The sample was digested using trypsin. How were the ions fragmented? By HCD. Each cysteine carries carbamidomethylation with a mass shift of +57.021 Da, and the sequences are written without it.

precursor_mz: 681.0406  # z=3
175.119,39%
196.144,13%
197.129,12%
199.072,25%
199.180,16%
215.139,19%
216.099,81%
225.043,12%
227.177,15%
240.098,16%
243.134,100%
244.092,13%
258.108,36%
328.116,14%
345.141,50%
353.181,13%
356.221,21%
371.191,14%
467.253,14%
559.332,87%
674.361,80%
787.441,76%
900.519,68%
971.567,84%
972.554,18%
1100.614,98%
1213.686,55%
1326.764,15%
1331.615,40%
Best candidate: TNEQIELLEALLDQQKR - 99%
Elemental formula: C87H149N25O31; Calculated monoisotopic mass: 2040.0851 Da; Mass error: +7.3 ppm; Share of listed intensity explained: 90%; Backbone bonds with an ion: 11 of 16; Observed mass: 2040.100 Da; Residues whose order the peaks leave open: T1-N2, Q4-E6, Q14-K16
Fragment ions:
175.119,39% = y1
196.144,13% = unknown
197.129,12% = unknown
199.072,25% = b2-17
199.180,16% = internal LL-28
215.139,19% = internal IE-28
216.099,81% = b2
225.043,12% = unknown
227.177,15% = internal LL
240.098,16% = internal EQ-18
243.134,100% = internal IE
244.092,13% = internal NE
258.108,36% = internal EQ
328.116,14% = b3-17
345.141,50% = b3
353.181,13% = internal EQI-18
356.221,21% = internal IEL
371.191,14% = internal EQI
467.253,14% = unknown
559.332,87% = y4
674.361,80% = y5
787.441,76% = y6
900.519,68% = y7
971.567,84% = y8
972.554,18% = unknown
1100.614,98% = y9
1213.686,55% = y10
1326.764,15% = y11
1331.615,40% = unknown